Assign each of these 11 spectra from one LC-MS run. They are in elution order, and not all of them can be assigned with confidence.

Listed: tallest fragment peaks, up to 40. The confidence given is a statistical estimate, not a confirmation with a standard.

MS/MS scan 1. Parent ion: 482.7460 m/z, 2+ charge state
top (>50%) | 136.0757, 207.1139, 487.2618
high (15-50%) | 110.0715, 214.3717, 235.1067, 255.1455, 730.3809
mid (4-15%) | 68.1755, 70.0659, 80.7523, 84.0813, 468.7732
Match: AYGSVGGTPR
Est. probability: 60%
Other contenders: another sequence or form 40%
Peaks accounted for: y5 at 487.2618, y8 at 730.3809, b2 at 235.1067, y2-17 at 255.1455, a2 at 207.1139, imm P at 70.0659, imm Y at 136.0757

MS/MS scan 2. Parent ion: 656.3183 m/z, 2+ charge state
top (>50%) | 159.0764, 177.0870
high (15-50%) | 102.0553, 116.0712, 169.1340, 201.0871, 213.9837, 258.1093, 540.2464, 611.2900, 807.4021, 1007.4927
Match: GPRNDAPVAEGASA
Est. probability: 90%
Other contenders: none in contention
Calculated mass: 1310.6215 Da; Stretches of unproven order: G1-D5, P7-V8, A9-E10, G11-A12, S13-A14
Peaks accounted for: y2 at 177.0870, b5 at 540.2464, b6 at 611.2900, b8 at 807.4021, b10 at 1007.4927, y2-18 at 159.0764, int(AE) at 201.0871, int(AEG) at 258.1093, imm E at 102.0553

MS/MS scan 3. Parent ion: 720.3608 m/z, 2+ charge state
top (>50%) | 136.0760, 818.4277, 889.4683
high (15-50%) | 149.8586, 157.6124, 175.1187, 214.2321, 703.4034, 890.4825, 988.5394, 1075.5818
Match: YGGSSVADAESIKR
Est. probability: 90%
Other contenders: none in contention
Calculated mass: 1438.7052 Da; Stretches of unproven order: Y1-S4, A9-K13
Peaks accounted for: y1 at 175.1187, y6 at 703.4034, y7 at 818.4277, y8 at 889.4683, y9 at 988.5394, y10 at 1075.5818, imm Y at 136.0760

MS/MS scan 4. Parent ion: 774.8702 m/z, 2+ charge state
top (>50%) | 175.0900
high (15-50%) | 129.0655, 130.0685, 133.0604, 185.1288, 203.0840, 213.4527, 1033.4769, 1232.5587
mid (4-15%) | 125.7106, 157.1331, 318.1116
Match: MADSIRDKDAELAGG
Est. probability: 90%
Other contenders: none in contention
Calculated mass: 1547.7250 Da; Stretches of unproven order: M1-A2, S4-E11, L12-A13
Peaks accounted for: y2 at 133.0604, b2 at 203.0840, b3 at 318.1116, b11 at 1232.5587, a2 at 175.0900, int(AG) at 129.0655, int(LA-28) at 157.1331, int(LA) at 185.1288

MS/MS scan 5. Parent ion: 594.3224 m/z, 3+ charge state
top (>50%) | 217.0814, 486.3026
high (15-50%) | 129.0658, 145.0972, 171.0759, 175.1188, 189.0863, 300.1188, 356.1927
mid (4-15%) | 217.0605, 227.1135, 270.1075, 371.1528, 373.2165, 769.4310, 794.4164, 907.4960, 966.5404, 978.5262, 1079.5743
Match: TDTALASRPVPADLPTR
Est. probability: 90%
Other contenders: none in contention
Calculated mass: 1779.9479 Da; Stretches of unproven order: T1-D2, T3-D13, P15-T16
Peaks accounted for: y1 at 175.1188, y3 at 373.2165, y4 at 486.3026, b2 at 217.0814, y3-17 at 356.1927, b3-18 at 300.1188, b4-18 at 371.1528, a2 at 189.0863

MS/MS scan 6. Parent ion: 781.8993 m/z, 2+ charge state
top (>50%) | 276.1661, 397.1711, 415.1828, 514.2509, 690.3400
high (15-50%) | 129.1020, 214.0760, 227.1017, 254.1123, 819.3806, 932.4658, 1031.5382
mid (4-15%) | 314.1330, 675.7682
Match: [+42.0106]-TTSTVVIEPTTDTR
Est. probability: 45%
Other contenders: [+42.0106]-TTSTVVLEPTTDTR 45%
Peaks accounted for (top candidate): y2 at 276.1661, y6 at 690.3400, y7 at 819.3806, y8 at 932.4658, y9 at 1031.5382, b2-18 at 227.1017, b3-18 at 314.1330, b4-18 at 415.1828, b5-18 at 514.2509

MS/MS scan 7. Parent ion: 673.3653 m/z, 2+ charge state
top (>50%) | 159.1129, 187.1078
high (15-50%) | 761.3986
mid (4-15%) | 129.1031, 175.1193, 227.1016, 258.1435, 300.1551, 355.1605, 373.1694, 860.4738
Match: SVADIVSPESLTK
Est. probability: 90%
Other contenders: none in contention
Calculated mass: 1344.7137 Da; Stretches of unproven order: S1-V2, S7-K13
Peaks accounted for: y7 at 761.3986, y8 at 860.4738, b2 at 187.1078, b3 at 258.1435, b4 at 373.1694, y1-18 at 129.1031, b4-18 at 355.1605, a2 at 159.1129, int(PE) at 227.1016, int(ADI) at 300.1551

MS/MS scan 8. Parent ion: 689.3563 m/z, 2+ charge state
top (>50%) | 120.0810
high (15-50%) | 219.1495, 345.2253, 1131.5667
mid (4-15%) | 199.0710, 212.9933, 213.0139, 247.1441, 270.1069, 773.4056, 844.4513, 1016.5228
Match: FVDTAAEALDLRG
Est. probability: 90%
Other contenders: none in contention
Calculated mass: 1376.6936 Da; Stretches of unproven order: F1-V2, T4-A5, E7-D10, L11-G13
Peaks accounted for: y3 at 345.2253, y7 at 773.4056, y8 at 844.4513, y10 at 1016.5228, y11 at 1131.5667, b2 at 247.1441, a2 at 219.1495, imm F at 120.0810

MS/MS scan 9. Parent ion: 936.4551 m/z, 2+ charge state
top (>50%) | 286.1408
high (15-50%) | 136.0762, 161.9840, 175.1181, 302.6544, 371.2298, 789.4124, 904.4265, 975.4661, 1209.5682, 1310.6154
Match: IGDLYTSFADTAAIEER
Est. probability: 90%
Other contenders: none in contention
Calculated mass: 1870.8949 Da; Stretches of unproven order: I1-D3, L4-Y5, S7-F8, T11-E16
Peaks accounted for: y1 at 175.1181, y7 at 789.4124, y8 at 904.4265, y9 at 975.4661, y11 at 1209.5682, y12 at 1310.6154, b3 at 286.1408, imm Y at 136.0762

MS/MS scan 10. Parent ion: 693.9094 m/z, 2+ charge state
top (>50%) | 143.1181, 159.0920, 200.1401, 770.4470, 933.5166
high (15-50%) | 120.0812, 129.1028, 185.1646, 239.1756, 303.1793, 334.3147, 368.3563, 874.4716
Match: LGIGIYGLSPIAGR
Est. probability: 60%
Other contenders: another sequence or form 40%
Peaks accounted for: y3 at 303.1793, y8 at 770.4470, y9 at 933.5166, a2 at 143.1181

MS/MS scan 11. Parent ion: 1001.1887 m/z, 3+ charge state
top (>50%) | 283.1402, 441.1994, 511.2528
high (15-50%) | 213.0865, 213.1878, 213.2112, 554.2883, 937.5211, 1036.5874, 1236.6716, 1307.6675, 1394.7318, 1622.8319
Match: TDTPDLDIIPANIDLSAAEVHLVNEVAR
Est. probability: 60%
Other contenders: another sequence or form 40%
Peaks accounted for: y8 at 937.5211, y9 at 1036.5874, y11 at 1236.6716, y13 at 1394.7318, y15 at 1622.8319, int(PAN) at 283.1402, int(PDLD) at 441.1994, int(PANID) at 511.2528

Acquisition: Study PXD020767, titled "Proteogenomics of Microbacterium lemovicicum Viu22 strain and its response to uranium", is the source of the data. The sample derives from Microbacterium sp. LEw-1055. Conditions of this sample: strain: Viu22. Peptides were generated by digestion with trypsin. The instrument was Q Exactive HF.